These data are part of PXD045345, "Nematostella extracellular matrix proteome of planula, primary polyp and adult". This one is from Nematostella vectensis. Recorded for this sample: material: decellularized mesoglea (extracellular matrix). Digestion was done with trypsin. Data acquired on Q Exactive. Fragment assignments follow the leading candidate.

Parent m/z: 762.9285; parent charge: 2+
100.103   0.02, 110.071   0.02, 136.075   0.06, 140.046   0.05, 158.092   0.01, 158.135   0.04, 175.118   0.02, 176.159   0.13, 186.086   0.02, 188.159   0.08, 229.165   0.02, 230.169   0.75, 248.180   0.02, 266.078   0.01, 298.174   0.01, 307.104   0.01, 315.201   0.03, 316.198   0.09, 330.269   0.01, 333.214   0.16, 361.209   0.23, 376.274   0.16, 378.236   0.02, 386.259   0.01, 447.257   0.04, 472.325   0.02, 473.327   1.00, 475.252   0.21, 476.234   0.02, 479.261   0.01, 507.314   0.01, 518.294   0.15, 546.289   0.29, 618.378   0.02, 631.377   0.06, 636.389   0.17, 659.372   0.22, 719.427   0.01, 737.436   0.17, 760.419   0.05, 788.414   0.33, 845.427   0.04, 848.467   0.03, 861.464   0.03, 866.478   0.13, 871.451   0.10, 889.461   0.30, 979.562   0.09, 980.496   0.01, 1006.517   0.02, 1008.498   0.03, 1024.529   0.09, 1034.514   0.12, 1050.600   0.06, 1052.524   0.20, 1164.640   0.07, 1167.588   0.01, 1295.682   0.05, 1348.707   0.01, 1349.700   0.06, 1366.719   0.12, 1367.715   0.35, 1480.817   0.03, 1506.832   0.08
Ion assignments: 136.075 -> Y immonium; 158.092 -> NA-CO internal; 186.086 -> NA internal; 230.169 -> intact tag; 333.214 -> a(1); 361.209 -> b(1); 376.274 -> y(1); 447.257 -> a(2); 473.327 -> y(2); 475.252 -> b(2); 518.294 -> a(3); 546.289 -> b(3); 618.378 -> y(3)-H2O; 631.377 -> a(4); 636.389 -> y(3); 659.372 -> b(4); 719.427 -> y(4)-H2O; 737.436 -> y(4); 760.419 -> a(5); 788.414 -> b(5); 848.467 -> y(5)-H2O; 861.464 -> a(6); 866.478 -> y(5); 871.451 -> b(6)-H2O; 889.461 -> b(6); 979.562 -> y(6); 1024.529 -> a(7); 1034.514 -> b(7)-H2O; 1050.600 -> y(7); 1052.524 -> b(7); 1164.640 -> y(8)
Best hit: (tmt)-MNALETYPK(tmt) (high)
Modifications: a TMT 6/10/11-plex tag on the N-terminus and a TMT 6/10/11-plex tag on K9 | Formula: C63[13C]8H115N13[15N]2O19S | Species: Nematostella vectensis | Neutral mass: 1523.842 Da